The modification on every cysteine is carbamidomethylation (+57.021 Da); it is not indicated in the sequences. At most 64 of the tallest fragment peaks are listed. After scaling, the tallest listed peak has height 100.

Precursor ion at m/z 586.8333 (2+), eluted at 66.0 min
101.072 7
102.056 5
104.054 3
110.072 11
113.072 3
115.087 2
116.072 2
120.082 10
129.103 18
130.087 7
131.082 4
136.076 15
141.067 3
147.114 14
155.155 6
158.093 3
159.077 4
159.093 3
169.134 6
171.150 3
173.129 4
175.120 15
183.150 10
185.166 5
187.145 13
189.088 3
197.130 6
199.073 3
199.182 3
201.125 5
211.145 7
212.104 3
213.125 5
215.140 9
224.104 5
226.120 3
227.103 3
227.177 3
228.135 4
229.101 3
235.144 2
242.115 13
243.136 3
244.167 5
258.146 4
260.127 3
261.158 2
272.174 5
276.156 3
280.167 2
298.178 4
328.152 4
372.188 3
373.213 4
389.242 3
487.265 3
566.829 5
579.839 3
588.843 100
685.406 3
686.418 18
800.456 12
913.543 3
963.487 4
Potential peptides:
  ASTINPSLLEK (0.99)
Mods: none
Chemical formula: C51H89N13O18
Theoretical neutral mass: 1171.6449 Da
Error: +6.1 ppm
Bond coverage: 7 of 10
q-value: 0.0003
Organism: Candida albicans
Neutral mass: 1171.652 Da
Order not shown by the fragments: A1-S2, P6-L8
Annotated peaks:
mz,ion
102.056,immonium E
129.103,y1-18
130.087,y1-17
131.082,a2
141.067,b2-18
147.114,y1
159.077,b2
242.115,b3-18
258.146,y2-18
260.127,b3
276.156,y2
280.167,int PSL-18
298.178,int PSL
373.213,b4
389.242,y3
686.418,y6
800.456,y7
913.543,y8

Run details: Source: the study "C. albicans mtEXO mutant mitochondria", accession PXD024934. Source species: Candida albicans. Experimental condition: material: isolated mitochondria; extract: FASP trypsin digest. The peptides come from proteins digested with trypsin. Instrument used: LTQ Orbitrap Elite. Fragmentation used: HCD.